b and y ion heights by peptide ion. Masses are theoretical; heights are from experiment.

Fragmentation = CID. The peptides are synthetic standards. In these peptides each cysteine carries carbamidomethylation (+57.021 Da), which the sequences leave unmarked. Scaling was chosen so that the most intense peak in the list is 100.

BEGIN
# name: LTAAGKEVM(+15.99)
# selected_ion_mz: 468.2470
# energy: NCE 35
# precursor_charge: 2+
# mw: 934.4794
# peak_mz	Relative	assignment
166.053	8	y1
215.139	39	b2
265.122	2	y2
286.176	13	b3
357.213	12	b4
361.181	7	y7++
411.705	2	y8++
522.259	2	y4
579.281	27	y5
650.318	24	y6
671.372	2	b7
721.355	100	y7
770.441	13	b8
END

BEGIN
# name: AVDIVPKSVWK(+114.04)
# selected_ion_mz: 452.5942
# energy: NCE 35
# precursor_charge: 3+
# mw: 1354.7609
# peak_mz	Relative	assignment
171.113	13	b2
224.121	1	y2++
261.156	5	y1
286.140	6	b3
381.219	2	y5++
399.224	5	b4
429.745	24	y6++
447.235	4	y2
479.279	24	y7++
498.292	4	b5
535.821	8	y8++
548.313	1	b10++
593.335	100	y9++
642.869	1	y10++
858.483	12	y6
909.540	1	b9
957.552	1	y7
END

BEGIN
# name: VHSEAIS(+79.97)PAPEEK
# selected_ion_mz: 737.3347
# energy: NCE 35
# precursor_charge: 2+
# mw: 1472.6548
# peak_mz	Relative	assignment
237.135	42	b2
276.155	15	y2
324.167	15	b3
405.198	4	y3
419.173	1	y7++
453.209	13	b4
502.251	100	y4
511.234	1	y9++
524.246	24	b5
535.239	2	b10++
573.288	8	y5
575.755	3	y10++
599.761	4	b11++
619.271	14	y11++
637.330	73	b6
664.282	6	b12++
670.341	91	y6
804.329	8	b7
837.339	57	y7
901.382	1	b8
950.423	16	y8
972.419	47	b9
1021.460	20	y9
1069.471	1	b10
1150.503	8	y10
1198.514	10	b11
1237.535	78	y11
1327.557	10	b12
END

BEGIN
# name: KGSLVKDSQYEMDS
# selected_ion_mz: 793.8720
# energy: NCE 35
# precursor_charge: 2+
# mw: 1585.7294
# peak_mz	Relative	assignment
352.117	2	y3
386.240	2	b4
481.160	1	y4
485.308	9	b5
553.796	1	b10++
601.256	2	y10++
613.403	5	b6
618.317	12	b11++
644.223	4	y5
657.798	2	y11++
683.837	15	b12++
701.314	2	y12++
728.430	10	b7
729.824	3	y13++
741.351	100	b13++
772.282	2	y6
815.462	3	b8
859.314	5	y7
943.521	8	b9
974.341	1	y8
1102.436	7	y9
1106.584	10	b10
1201.504	3	y10
1235.627	12	b11
1366.667	2	b12
1458.642	4	y13
END

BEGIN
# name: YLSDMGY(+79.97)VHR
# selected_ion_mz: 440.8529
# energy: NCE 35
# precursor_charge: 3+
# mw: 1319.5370
# peak_mz	Relative	assignment
175.119	1	y1
277.155	17	b2
312.178	3	y2
356.152	3	y5++
364.187	1	b3
411.246	2	y3
421.673	18	y6++
479.214	6	b4
522.702	100	y8++
579.244	9	y9++
667.276	3	b6
711.297	3	y5
END

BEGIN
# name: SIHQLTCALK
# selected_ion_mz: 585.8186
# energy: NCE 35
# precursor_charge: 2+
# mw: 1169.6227
# peak_mz	Relative	assignment
260.197	1	y2
290.166	2	b5++
331.234	1	y3
338.182	8	b3
340.690	1	b6++
466.241	6	b4
485.761	100	y8++
491.265	4	y4
542.303	2	y9++
579.325	2	b5
592.312	6	y5
680.373	2	b6
705.396	17	y6
833.455	23	y7
911.440	3	b8
970.514	6	y8
1024.524	5	b9
END

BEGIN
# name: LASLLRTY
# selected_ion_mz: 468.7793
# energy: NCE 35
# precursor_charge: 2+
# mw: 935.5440
# peak_mz	Relative	assignment
182.081	11	y1
185.128	33	b2
272.160	10	b3
283.129	16	y2
376.719	8	y6++
378.242	5	b7++
385.245	10	b4
439.230	27	y3
498.329	9	b5
552.314	54	y4
654.430	20	b6
665.398	13	y5
752.430	100	y6
755.477	17	b7
823.467	7	y7
END

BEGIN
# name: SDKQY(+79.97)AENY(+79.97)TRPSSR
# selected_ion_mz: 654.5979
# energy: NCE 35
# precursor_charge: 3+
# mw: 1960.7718
# peak_mz	Relative	assignment
223.622	2	y4++
262.151	8	y2
301.672	6	y5++
331.161	10	b3
349.183	8	y3
352.196	8	y6++
446.236	24	y4
459.220	18	b4
473.711	18	y7++
530.732	48	y8++
595.253	18	y9++
602.337	28	y5
630.205	18	b9++
630.772	66	y10++
680.728	6	b10++
702.249	10	b5
703.385	8	y6
752.287	44	y11++
758.779	18	b11++
773.287	10	b6
807.305	100	b12++
816.316	4	y12++
880.364	12	y13++
894.337	6	b14++
902.329	28	b7
1016.372	2	b8
1060.457	4	y8
1259.402	2	b9
END

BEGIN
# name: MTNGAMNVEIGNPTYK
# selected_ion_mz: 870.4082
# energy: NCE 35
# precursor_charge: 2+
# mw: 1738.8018
# peak_mz	Relative	assignment
310.176	7	y2
347.138	4	b3
411.224	5	y3
461.237	5	y8++
475.197	4	b5
508.277	60	y4
510.772	4	y9++
567.793	4	y10++
606.237	11	b6
622.320	16	y5
633.313	5	y11++
679.341	96	y6
697.343	7	y13++
720.280	11	b7
754.364	42	y14++
792.425	56	y7
804.888	16	y15++
819.349	30	b8
921.468	100	y8
948.391	18	b9
1020.536	35	y9
1061.475	30	b10
1118.497	11	b11
1134.579	61	y10
1232.540	35	b12
1265.620	60	y11
1336.657	7	y12
1393.678	12	y13
1430.640	2	b14
1507.721	4	y14
1593.704	11	b15
END

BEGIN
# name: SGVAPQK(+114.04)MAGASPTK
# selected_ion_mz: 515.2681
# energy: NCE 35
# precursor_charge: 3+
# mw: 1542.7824
# peak_mz	Relative	assignment
244.129	23	b3
315.166	38	b4
316.174	9	y7++
345.213	3	y3
381.694	3	y8++
391.711	6	b7++
412.219	1	b5
432.245	10	y4
457.232	21	b8++
492.750	64	b9++
502.763	6	y9++
503.282	17	y5
540.278	7	b6
556.779	7	b11++
560.304	100	y6
566.793	1	y10++
600.296	4	b12++
615.319	54	y11++
631.341	34	y7
648.822	1	b13++
650.838	70	y12++
699.346	2	b14++
700.372	15	y13++
728.882	3	y14++
762.381	5	y8
782.416	4	b7
913.456	2	b8
END

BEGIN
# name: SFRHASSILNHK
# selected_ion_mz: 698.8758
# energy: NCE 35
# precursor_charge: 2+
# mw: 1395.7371
# peak_mz	Relative	assignment
235.108	1	b2
284.172	8	y2
343.672	1	b6++
391.209	15	b3
398.215	11	y3
399.727	3	y7++
435.246	1	y8++
443.730	1	b8++
500.272	4	b9++
511.299	16	y4
528.268	7	b4
557.294	25	b10++
581.826	8	y10++
599.305	14	b5
624.383	7	y5
625.823	100	b11++
655.360	15	y11++
686.337	8	b6
711.415	4	y6
773.369	5	b7
798.447	5	y7
869.484	10	y8
886.453	22	b8
999.537	38	b9
1006.543	14	y9
1113.580	55	b10
1250.639	15	b11
END

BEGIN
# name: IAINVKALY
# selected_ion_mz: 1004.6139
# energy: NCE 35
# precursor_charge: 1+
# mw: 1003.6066
# peak_mz	Relative	assignment
412.255	3	b4
494.297	17	y4
511.324	16	b5
593.366	4	y5
639.419	16	b6
707.409	6	y6
710.456	55	b7
820.493	3	y7
823.540	100	b8
END

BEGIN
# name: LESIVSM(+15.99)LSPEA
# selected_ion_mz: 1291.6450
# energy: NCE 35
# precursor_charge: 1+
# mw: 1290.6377
# peak_mz	Relative	assignment
403.182	1	y4
443.250	1	b4
516.266	12	y5
542.318	2	b5
629.350	33	b6
663.302	6	y6
750.334	18	y7
776.386	18	b7
849.402	8	y8
889.470	27	b8
962.486	2	y9
976.502	100	b9
1049.518	9	y10
1073.555	4	b10
1202.597	38	b11
END